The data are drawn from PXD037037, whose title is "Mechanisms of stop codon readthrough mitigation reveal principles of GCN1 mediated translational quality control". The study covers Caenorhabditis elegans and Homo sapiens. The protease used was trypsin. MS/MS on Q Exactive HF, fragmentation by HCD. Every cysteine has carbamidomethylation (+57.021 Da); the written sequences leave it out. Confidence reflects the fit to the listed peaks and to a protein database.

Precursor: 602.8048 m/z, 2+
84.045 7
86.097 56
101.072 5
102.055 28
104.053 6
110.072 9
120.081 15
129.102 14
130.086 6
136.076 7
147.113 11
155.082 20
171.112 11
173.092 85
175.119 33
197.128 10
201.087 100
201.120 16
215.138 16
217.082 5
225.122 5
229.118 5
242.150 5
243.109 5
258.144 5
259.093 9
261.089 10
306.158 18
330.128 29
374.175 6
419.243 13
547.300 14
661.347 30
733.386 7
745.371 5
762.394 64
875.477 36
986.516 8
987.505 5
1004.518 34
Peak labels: 175.119 [y1] | 306.158 [y2] | 419.243 [y3] | 547.300 [y4] | 661.347 [y5] | 762.394 [y6] | 875.477 [y7] | 1004.518 [y8] | 201.087 [b2] | 330.128 [b3] | 745.371 [y6-NH3] | 986.516 [y8-H2O] | 987.505 [y8-NH3] | 173.092 [a2] | 197.128 [internal-LT-H2O] | 215.138 [internal-LT] | 242.150 [internal-QL] | 243.109 [internal-NQ] | 259.093 [internal-EE] | 84.045 [E-H2O immonium] | 86.097 [L/I immonium] | 101.072 [Q immonium] | 102.055 [E immonium] | 104.053 [M immonium]
First choice: AEELTNQLMR
Confidence in the match: 99%
Chemical formula: C49H85N15O18S
Precursor error: +2.7 ppm
Bonds covered: 8 of 9
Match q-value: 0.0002
Measured neutral mass: 1203.595 Da
Order not fixed by the main ion series: A1-E2